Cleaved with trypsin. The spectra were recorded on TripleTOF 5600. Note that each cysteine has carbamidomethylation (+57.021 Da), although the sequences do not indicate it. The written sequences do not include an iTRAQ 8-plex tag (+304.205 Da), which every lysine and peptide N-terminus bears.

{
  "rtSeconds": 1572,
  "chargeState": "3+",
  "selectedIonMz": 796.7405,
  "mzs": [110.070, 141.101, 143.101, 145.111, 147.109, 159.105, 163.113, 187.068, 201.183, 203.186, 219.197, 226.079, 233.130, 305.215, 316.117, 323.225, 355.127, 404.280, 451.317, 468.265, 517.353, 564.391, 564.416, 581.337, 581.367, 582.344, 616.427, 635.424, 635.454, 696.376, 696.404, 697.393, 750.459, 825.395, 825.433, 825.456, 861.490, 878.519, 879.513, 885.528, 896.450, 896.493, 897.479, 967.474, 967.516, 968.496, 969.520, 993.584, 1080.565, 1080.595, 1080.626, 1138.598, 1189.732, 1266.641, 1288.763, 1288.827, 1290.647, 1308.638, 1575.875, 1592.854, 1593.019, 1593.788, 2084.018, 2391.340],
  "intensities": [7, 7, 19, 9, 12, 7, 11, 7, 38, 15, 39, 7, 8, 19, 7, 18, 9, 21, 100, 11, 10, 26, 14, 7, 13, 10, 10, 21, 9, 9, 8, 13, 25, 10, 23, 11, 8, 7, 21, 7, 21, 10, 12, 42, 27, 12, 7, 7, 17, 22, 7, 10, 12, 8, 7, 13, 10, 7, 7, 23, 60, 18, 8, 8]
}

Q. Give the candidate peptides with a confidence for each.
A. YLN[+0.9840]EAALGEENEDAIK
Assignment confidence: highly likely, 95%

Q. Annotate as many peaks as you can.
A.
451.317: y(1)
468.265: b(1)
564.391: y(2)
581.367: b(2)
635.424: y(3)
696.376: b(3)
750.459: y(4)
825.433: b(4)
861.490: y(5)-H2O
879.513: y(5)
896.450: b(5)
967.516: b(6)
1080.595: b(7)
1266.641: b(9)
1290.647: y(9)-H2O
1308.638: y(9)